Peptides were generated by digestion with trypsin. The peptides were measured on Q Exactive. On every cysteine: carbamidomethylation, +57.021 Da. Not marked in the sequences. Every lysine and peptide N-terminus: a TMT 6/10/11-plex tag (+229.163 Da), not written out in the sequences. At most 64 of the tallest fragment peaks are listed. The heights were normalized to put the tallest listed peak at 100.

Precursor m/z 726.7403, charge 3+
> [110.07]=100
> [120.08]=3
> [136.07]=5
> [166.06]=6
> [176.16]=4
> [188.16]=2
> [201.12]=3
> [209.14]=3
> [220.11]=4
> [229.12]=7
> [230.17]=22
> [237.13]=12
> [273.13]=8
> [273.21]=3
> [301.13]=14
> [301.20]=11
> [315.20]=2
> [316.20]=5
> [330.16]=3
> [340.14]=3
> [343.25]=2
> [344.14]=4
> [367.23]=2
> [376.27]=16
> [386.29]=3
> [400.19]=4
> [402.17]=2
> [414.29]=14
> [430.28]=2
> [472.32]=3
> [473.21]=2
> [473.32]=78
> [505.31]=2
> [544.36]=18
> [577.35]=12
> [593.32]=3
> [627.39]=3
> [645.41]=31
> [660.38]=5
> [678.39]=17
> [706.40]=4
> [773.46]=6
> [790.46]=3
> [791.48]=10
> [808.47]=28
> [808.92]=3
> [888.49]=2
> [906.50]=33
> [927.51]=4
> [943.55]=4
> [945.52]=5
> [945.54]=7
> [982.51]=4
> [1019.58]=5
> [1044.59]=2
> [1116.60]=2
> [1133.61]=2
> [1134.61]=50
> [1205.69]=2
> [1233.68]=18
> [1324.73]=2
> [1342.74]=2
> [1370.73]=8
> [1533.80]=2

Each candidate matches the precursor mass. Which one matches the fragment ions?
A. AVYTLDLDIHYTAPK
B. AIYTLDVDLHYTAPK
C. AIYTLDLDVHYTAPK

AIYTLDLDVHYTAPK, labeled C. In terms of matched b and y ions, the counts are 10 for A, 15 for B and 17 for C.

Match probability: 99%
Ions assigned: imm. H = 110.07 | imm. Y = 136.07 | internal LD-CO = 201.12 | internal VH-CO = 209.14 | internal LD = 229.12 | whole tag = 230.17 | internal VH = 237.13 | internal HY-CO = 273.13 | a1 = 273.21 | internal HY = 301.13 | b1 = 301.20 | internal TLD = 330.16 | internal DLD = 344.14 | y1 = 376.27 | a2 = 386.29 | internal VHY = 400.19 | internal HYT = 402.17 | b2 = 414.29 | y2 = 473.32 | y3 = 544.36 | b3 = 577.35 | y4-H2O = 627.39 | y4 = 645.41 | b4-H2O = 660.38 | b4 = 678.39 | b5-H2O = 773.46 | y5-H2O = 790.46 | b5 = 791.48 | y5 = 808.47 | b12-H2O++ = 808.92 | b6-H2O = 888.49 | b6 = 906.50 | y6-H2O = 927.51 | y6 = 945.52 | b7 = 1019.58 | y7 = 1044.59 | b8-H2O = 1116.60 | b8 = 1134.61 | a9 = 1205.69 | b9 = 1233.68 | a10 = 1342.74 | b10 = 1370.73 | b11 = 1533.80